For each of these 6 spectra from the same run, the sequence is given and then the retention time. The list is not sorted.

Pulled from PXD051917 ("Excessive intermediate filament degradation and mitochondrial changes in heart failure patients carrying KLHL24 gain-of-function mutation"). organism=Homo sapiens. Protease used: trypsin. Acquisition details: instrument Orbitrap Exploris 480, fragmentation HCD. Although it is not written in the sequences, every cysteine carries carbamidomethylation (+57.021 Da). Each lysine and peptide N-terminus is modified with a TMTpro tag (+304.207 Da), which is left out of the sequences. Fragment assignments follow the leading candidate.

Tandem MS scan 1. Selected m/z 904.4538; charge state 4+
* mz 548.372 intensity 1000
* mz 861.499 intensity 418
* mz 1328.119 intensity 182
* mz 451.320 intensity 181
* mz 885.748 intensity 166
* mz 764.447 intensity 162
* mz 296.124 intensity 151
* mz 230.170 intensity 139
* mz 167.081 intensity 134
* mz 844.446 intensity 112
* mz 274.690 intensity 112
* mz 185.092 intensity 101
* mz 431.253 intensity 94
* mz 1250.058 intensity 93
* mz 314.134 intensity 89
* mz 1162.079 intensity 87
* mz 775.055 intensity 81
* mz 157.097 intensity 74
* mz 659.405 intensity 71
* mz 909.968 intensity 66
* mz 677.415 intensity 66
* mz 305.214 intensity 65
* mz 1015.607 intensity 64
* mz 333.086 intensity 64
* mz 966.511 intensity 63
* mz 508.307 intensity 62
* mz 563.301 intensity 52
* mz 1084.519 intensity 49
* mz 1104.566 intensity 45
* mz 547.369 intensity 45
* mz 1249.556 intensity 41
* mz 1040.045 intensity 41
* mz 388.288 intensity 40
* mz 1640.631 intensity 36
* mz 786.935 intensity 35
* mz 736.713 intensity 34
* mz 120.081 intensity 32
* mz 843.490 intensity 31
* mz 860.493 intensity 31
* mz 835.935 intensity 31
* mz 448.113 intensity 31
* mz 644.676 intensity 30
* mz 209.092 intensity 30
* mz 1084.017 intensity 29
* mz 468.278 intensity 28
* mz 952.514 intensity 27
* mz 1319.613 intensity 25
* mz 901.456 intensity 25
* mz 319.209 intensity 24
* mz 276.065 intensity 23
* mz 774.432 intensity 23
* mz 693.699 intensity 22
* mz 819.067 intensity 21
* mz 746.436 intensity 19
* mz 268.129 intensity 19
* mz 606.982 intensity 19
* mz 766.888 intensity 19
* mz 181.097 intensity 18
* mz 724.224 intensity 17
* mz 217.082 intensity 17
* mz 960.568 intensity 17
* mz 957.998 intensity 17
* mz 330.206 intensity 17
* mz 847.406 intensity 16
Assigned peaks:
- y1 +K, 451.320
- y2 +P, 548.372
- y2^2, 274.690
- y3 +E, 677.415
- y4 +S, 764.447
- y5 +P, 861.499
- y5^2, 431.253
- y6 +V, 960.568
- b1 +Y, 468.278
- b3 +KD, 1015.607
- b3^2, 508.307
- b8^2, 786.935
- b9^2 +D, 844.446
- b9^3, 563.301
- b10^2 +M, 909.968
- b10^3, 606.982
- b11^2 +I, 966.511
- b11^3, 644.676
- b12^2 +F, 1040.045
- b12^3, 693.699
- b13^2 +E, 1104.566
- b13^3, 736.713
- b14^2 +D, 1162.079
- b14^3, 775.055
- b16^3 +CG, 847.406
- b17^2 +D, 1328.119
- b17^3, 885.748
- y3-H2O, 659.405
- y3-H2O^2, 330.206
- y4-H2O, 746.436
- y5-H2O, 843.490
- b9-NH3^2, 835.935
- b10-NH3^2, 901.456
- b11-NH3^2, 957.998
- b17-NH3^2, 1319.613
- internal-PS-CO, 157.097
- internal-PS-H2O, 167.081
- internal-PS, 185.092
- internal-SE, 217.082
- internal-DC, 276.065
- internal-PSE-H2O, 296.124
- internal-PSE, 314.134
- internal-DCG, 333.086
- internal-DCGD, 448.113
- imm F, 120.081
- tag ion, 305.214
Best hit: YKDSAQRDDMIFEDCGDVPSEPK
Estimated confidence: 0.99
Elution time: 89.2 minutes

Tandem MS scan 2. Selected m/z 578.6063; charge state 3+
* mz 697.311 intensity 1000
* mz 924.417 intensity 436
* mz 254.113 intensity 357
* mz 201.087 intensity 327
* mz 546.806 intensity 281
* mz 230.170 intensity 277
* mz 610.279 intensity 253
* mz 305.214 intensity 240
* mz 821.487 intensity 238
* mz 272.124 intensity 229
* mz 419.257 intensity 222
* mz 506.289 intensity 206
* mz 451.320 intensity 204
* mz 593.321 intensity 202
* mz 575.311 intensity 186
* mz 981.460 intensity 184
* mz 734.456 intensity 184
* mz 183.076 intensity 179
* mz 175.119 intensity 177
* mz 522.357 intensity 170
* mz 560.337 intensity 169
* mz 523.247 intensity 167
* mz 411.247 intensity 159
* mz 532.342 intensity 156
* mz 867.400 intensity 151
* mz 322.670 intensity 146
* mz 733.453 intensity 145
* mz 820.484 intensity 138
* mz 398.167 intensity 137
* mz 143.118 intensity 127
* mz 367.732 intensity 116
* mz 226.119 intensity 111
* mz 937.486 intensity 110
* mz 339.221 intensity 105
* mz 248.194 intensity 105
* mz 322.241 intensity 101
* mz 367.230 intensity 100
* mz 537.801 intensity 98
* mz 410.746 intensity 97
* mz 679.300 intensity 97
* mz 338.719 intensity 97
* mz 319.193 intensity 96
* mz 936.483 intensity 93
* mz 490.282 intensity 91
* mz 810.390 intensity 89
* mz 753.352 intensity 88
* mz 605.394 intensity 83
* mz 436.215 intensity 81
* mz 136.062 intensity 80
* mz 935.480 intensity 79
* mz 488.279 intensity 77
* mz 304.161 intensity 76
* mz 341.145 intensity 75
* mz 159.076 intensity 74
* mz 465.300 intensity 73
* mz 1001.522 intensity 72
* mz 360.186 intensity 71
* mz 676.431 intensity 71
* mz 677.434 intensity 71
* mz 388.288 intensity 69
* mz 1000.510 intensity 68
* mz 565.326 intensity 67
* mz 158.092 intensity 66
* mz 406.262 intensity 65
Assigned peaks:
- y1 +R, 175.119
- y4 +SSS, 436.215
- y5 +S, 523.247
- y6 +S, 610.279
- y7 +S, 697.311
- y8 +I, 810.390
- y11 +GGG, 981.460
- b1 +N, 419.257
- b2 +S, 506.289
- b3 +S, 593.321
- b4 +C, 753.352
- b6 +GG, 867.400
- b7 +G, 924.417
- y1-NH3, 158.092
- y7-H2O, 679.300
- b2-H2O, 488.279
- b3-H2O, 575.311
- a3, 565.326
- tag ion, 305.214
Best hit: NSSCGGGISSSSSSR
Estimated confidence: 0.99
Elution time: 39.0 minutes

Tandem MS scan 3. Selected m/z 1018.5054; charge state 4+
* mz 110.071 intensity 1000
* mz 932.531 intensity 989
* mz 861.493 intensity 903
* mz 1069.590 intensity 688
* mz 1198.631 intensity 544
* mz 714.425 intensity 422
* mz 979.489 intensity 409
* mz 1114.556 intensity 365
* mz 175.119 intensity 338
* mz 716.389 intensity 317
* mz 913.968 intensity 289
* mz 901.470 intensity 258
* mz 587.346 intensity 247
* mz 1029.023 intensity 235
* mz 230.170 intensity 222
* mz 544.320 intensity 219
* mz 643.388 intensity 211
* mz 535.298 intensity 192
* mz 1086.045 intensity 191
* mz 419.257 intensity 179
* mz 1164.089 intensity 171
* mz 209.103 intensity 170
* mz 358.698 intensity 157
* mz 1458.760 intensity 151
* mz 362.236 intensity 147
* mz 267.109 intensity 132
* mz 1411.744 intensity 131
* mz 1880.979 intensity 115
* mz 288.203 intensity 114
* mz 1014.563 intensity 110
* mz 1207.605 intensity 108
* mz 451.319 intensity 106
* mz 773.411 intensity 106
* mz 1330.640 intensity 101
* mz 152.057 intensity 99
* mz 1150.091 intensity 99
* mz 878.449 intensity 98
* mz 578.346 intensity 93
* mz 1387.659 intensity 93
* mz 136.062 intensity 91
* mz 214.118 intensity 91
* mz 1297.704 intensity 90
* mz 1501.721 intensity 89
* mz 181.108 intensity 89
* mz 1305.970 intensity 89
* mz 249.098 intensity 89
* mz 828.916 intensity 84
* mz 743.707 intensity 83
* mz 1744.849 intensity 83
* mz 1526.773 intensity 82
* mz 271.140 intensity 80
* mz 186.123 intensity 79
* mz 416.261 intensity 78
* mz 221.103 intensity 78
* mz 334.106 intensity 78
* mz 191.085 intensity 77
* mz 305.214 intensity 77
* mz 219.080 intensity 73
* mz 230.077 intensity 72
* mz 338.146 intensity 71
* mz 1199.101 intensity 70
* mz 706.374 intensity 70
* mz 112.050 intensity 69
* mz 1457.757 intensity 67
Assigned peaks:
- y1 +R, 175.119
- y2 +L, 288.203
- y3 +Q, 416.261
- y4 +Q, 544.320
- y5 +V, 643.388
- y6 +A, 714.425
- y7 +F, 861.493
- y8 +A, 932.531
- y9 +H, 1069.590
- y9^2, 535.298
- y10 +E, 1198.631
- y11 +V, 1297.704
- y12 +N, 1411.744
- y12^2, 706.374
- y13 +D, 1526.773
- y15 +SM, 1744.849
- b1 +G, 362.236
- b2 +G, 419.257
- b4 +PA, 587.346
- b5 +E, 716.389
- b6 +G, 773.411
- b7 +Q, 901.470
- b8 +L, 1014.563
- b13^2, 828.916
- b14^2 +V, 878.449
- b15^2 +A, 913.968
- b16^2 +M, 979.489
- b17^2 +V, 1029.023
- b18^2 +N, 1086.045
- b19^2 +G, 1114.556
- b20^2 +V, 1164.089
- b21^2 +S, 1207.605
- b23^2 +MD, 1330.640
- b24^2 +N, 1387.659
- b26^2 +VE, 1501.721
- b21-NH3^2, 1199.101
- internal-HA-CO, 181.108
- internal-VN-CO, 186.123
- internal-SM-CO, 191.085
- internal-HA, 209.103
- internal-VN, 214.118
- internal-SM, 219.080
- internal-ND, 230.077
- internal-EH-H2O, 249.098
- internal-EH, 267.109
- internal-VNG, 271.140
- internal-SMD, 334.106
- internal-EHA, 338.146
- imm H, 110.071
- tag ion, 305.214
Best hit: GGPAEGQLQENDRVAMVNGVSMDNVEHAFAVQQLR
Estimated confidence: 0.99
Elution time: 106.3 minutes

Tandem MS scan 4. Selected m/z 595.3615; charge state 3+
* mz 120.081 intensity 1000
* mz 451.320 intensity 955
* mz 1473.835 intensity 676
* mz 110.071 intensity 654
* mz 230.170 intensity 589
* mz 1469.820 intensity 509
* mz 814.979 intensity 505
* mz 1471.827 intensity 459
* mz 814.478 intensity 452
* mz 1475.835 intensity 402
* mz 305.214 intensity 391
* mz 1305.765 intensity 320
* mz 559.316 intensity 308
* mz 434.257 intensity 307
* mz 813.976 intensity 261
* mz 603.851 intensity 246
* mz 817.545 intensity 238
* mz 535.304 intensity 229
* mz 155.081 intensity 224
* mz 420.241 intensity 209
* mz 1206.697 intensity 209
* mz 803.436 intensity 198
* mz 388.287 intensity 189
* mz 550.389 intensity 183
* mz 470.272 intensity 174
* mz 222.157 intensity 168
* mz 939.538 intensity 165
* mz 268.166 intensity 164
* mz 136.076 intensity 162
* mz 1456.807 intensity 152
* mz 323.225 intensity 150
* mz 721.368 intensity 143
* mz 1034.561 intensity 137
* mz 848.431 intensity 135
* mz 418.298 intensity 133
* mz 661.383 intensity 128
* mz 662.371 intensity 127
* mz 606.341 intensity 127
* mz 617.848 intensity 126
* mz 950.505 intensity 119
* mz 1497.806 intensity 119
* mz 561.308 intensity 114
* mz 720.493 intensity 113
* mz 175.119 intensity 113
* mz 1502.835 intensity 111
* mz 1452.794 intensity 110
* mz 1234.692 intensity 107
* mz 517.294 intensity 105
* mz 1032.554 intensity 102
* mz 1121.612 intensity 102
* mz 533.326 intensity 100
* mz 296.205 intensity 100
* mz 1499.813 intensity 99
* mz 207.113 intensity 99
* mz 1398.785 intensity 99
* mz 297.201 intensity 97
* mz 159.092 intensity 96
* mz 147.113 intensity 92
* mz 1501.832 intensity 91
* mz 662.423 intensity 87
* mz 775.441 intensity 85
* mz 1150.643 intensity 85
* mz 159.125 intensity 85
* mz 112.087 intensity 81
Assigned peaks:
- y1 +K, 451.320
- y2 +V, 550.389
- y4 +GL, 720.493
- y5 +P, 817.545
- b1 +D, 420.241
- b7, 1121.612
- b7^2, 561.308
- b8 +L, 1234.692
- b8^2, 617.848
- b2-NH3, 559.316
- b4-NH3, 803.436
- b5-NH3, 950.505
- a8, 1206.697
- internal-PGL, 268.166
- imm R-NH3, 112.087
- imm F, 120.081
- tag ion, 305.214
Best hit: DRPFFPGLVK
Estimated confidence: 0.99
Elution time: 101.7 minutes

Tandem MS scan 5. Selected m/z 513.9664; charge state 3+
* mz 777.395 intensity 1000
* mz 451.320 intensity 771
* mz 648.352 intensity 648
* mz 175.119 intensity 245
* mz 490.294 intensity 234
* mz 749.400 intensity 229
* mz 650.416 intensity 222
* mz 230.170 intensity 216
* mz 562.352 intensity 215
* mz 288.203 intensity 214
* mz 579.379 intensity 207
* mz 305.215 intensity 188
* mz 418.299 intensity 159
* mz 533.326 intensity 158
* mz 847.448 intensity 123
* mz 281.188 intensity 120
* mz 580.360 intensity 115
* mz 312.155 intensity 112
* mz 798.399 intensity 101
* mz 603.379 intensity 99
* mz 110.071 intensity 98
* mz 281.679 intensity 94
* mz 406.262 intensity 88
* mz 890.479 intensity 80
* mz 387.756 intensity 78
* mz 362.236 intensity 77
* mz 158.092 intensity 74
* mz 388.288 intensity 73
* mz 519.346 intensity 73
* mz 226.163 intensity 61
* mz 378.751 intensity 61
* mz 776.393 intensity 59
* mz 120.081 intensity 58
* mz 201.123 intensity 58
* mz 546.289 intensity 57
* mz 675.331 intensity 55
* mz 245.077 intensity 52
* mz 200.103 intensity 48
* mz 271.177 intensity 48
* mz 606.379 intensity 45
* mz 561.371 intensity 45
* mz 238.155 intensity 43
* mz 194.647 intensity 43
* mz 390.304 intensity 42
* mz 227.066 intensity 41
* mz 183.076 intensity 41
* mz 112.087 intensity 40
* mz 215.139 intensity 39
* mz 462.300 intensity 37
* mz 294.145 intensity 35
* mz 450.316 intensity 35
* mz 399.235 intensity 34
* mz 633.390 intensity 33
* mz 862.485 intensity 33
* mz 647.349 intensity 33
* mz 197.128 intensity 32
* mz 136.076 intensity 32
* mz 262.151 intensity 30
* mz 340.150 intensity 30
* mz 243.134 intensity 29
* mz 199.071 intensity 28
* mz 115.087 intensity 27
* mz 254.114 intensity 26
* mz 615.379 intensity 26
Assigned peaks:
- y1 +K, 451.320
- y1^2, 226.163
- y2 +Q, 579.379
- y3 +A, 650.416
- b1 +L, 418.299
- b2 +D, 533.326
- b3 +D, 648.352
- b4 +E, 777.395
- b5 +I, 890.479
- y2-H2O, 561.371
- y2-NH3, 562.352
- y2-NH3^2, 281.679
- y3-NH3, 633.390
- a1, 390.304
- a4, 749.400
- a5, 862.485
- internal-AQ, 200.103
- internal-EI-CO, 215.139
- internal-DE-H2O, 227.066
- internal-EI, 243.134
- internal-DE, 245.077
- tag ion, 305.215
Best hit: LDDEIAQK
Estimated confidence: 0.99
Elution time: 82.6 minutes

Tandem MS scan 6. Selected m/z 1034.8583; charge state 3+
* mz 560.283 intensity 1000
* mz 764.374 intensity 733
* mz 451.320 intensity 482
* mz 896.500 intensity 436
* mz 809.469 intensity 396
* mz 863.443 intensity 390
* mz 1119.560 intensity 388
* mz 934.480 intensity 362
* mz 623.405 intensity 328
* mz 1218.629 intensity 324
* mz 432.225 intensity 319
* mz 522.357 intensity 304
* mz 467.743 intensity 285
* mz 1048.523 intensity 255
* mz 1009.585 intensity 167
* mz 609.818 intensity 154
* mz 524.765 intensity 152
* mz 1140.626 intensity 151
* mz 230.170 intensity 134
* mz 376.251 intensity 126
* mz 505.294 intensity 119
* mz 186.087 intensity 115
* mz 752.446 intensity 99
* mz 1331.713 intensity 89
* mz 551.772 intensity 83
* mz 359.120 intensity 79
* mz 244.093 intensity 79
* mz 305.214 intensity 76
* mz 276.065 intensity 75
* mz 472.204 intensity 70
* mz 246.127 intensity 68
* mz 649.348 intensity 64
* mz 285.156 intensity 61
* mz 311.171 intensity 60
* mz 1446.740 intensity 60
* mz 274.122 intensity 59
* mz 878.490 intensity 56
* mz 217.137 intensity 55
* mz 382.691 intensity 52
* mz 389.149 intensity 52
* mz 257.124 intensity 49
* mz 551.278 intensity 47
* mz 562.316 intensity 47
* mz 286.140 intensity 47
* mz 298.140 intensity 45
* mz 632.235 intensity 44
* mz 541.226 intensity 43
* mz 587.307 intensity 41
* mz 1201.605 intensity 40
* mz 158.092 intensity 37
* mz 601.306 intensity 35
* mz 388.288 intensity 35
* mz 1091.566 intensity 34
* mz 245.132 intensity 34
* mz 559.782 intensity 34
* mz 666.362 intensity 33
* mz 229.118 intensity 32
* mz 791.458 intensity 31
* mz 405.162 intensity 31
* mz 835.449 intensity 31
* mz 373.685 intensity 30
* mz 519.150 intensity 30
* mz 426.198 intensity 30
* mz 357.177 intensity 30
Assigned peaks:
- y1 +K, 451.320
- y2 +A, 522.357
- y3 +T, 623.405
- y4 +E, 752.446
- y5 +G, 809.469
- y6 +S, 896.500
- y7 +L, 1009.585
- y8 +M, 1140.626
- b1 +A, 376.251
- b2 +E, 505.294
- b3 +G, 562.316
- b4 +S, 649.348
- b5 +D, 764.374
- b6 +V, 863.443
- b7 +A, 934.480
- b8 +N, 1048.523
- b9 +A, 1119.560
- b10 +V, 1218.629
- b11 +L, 1331.713
- b12 +D, 1446.740
- y5-H2O, 791.458
- y6-H2O, 878.490
- b10-NH3, 1201.605
- a6, 835.449
- a9, 1091.566
- internal-AN-CO, 158.092
- internal-AN, 186.087
- internal-IM-CO, 217.137
- internal-LD, 229.118
- internal-DGA, 244.093
- internal-IM, 245.132
- internal-CI-CO, 246.127
- internal-ANA, 257.124
- internal-CI, 274.122
- internal-DC, 276.065
- internal-VAN, 285.156
- internal-DVA, 286.140
- internal-LDGA, 357.177
- internal-DGAD, 359.120
- internal-DCI, 389.149
- internal-CIM, 405.162
- tag ion, 305.214
Best hit: AEGSDVANAVLDGADCIMLSGETAK
Estimated confidence: 0.99
Elution time: 127.1 minutes